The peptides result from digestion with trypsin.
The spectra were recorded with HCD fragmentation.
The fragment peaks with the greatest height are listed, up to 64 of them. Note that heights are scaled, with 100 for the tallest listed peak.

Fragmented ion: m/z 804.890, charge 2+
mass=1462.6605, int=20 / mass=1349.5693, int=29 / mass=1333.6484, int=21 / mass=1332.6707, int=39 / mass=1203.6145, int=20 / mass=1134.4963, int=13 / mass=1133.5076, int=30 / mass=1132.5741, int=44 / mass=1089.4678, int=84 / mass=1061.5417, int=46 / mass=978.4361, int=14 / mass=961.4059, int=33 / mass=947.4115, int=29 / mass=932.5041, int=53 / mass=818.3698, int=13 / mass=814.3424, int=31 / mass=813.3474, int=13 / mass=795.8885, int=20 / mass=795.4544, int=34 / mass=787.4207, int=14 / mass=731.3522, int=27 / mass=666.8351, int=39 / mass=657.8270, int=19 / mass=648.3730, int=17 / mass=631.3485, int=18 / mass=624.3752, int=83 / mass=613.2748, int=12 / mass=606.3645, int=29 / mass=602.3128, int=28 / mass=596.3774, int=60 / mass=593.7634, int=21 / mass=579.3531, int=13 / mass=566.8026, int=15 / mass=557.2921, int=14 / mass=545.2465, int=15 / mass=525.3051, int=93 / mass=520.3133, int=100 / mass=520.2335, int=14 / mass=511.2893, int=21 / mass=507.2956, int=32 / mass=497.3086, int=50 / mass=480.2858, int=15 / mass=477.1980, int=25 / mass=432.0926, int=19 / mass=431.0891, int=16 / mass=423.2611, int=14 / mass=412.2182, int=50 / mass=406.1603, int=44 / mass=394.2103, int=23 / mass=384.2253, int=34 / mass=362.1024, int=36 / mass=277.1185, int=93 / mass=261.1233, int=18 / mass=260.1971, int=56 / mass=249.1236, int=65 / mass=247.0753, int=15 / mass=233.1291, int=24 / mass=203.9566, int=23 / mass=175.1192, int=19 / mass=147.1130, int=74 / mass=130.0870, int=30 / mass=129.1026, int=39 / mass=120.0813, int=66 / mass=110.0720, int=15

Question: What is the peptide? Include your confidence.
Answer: FEEAAEHFQPYIK
Confidence: 99%

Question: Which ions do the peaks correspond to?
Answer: 520.3133 y4 | 277.1185 b2 | 1089.4678 b9 | 147.1130 y1 | 120.0813 imm F | 249.1236 a2 | 260.1971 y2 | 932.5041 y7 | 1061.5417 y8 | 1132.5741 y9 | 406.1603 b3 | 129.1026 y1-H2O | 666.8351 y11^2+ | 1332.6707 y11 | 961.4059 b8 | 814.3424 b7 | 130.0870 y1-NH3 | 1349.5693 b11 | 602.3128 y10^2+ | 731.3522 y12^2+ | 477.1980 b4 | 233.1291 internal PY-CO | 593.7634 b10^2+ | 1462.6605 b12 | 1203.6145 y10 | 795.8885 prec-H2O^2+ | 657.8270 y11-H2O^2+ | 631.3485 y5-NH3 | 261.1233 internal PY | 648.3730 y5 | 110.0720 imm H | 566.8026 y9^2+ | 423.2611 y3

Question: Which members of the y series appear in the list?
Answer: y1, y2, y3, y4, y5, y7, y8, y9, y10, y11 and y12.